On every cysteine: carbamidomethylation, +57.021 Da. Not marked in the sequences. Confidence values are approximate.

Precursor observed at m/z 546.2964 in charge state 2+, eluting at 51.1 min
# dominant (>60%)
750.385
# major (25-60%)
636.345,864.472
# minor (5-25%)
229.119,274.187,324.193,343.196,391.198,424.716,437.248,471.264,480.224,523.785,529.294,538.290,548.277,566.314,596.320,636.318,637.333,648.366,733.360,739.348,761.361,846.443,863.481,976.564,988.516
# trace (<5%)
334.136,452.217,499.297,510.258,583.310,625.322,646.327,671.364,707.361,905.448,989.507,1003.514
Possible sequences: {"DLLNAQYVR": "99%"}
Elemental formula: C48H78N14O15; Explained intensity: 58%; Bond coverage: 6 of 8; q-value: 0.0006; Protein: Surface antigen (SAMN05444388_101477, A0A1M5GMC7); Organism: Flavobacterium johnsoniae; Observed mass: 1090.578 Da; Peptide ends: one end was not made by the enzyme; Residues the ladder does not order: A5-Q6, V8-R9
Interpreted peaks:
- 229.119: b2+
- 274.187: y2+
- 324.193: b3-H2O+
- 391.198: int. QYV
- 437.248: y3+
- 510.258: b5-NH3+
- 548.277: y4-NH3+
- 636.345: y5+
- 637.333: b6-H2O+
- 733.360: y6-NH3+
- 750.385: y6+
- 846.443: y7-NH3+
- 863.481: y7+
- 976.564: y8+

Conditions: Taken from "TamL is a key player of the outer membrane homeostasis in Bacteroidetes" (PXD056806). The biological source of the sample is Flavobacterium johnsoniae. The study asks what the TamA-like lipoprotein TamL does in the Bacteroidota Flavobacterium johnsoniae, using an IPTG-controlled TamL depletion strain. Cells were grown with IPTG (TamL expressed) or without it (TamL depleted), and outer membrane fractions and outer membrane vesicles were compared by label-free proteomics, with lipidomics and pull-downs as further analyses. Recorded for this sample: medium: CYE medium. enzyme=trypsin. Instrument | timsTOF Pro.